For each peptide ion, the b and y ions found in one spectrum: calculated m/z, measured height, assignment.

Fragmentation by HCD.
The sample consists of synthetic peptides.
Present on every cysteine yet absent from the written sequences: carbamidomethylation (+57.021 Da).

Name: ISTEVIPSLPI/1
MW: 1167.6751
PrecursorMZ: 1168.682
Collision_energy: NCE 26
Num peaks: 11
229.155 230 y2
342.239 40 y3
431.214 50 b4
526.324 999 y5
530.282 519 b5
639.408 120 y6
643.366 390 b6
740.419 40 b7
827.451 320 b8
940.535 500 b9
1037.588 10 b10

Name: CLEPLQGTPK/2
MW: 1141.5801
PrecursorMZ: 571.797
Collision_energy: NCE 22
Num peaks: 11
244.166 125 y2
274.122 562 b2
370.719 62 y7²⁺
402.235 62 y4
403.165 624 b3
435.240 21 y8²⁺
530.293 42 y5
740.430 999 y7
869.473 666 y8
899.429 62 b8
982.557 42 y9

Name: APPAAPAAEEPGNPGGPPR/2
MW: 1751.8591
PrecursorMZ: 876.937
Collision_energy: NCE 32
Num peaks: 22
169.097 293 b2
266.150 161 b3
337.187 424 b4
369.224 30 y3
408.224 868 b5
576.314 20 b7
580.320 141 y6
647.351 20 b8
673.328 172 y14²⁺
708.847 30 y15²⁺
776.394 20 b9
792.892 40 y17²⁺
841.418 575 y18²⁺
848.437 363 y9
905.436 30 b10
977.480 161 y10
1106.522 131 y11
1177.560 91 y12
1248.597 30 y13
1345.650 999 y14
1416.687 71 y15
1584.776 172 y17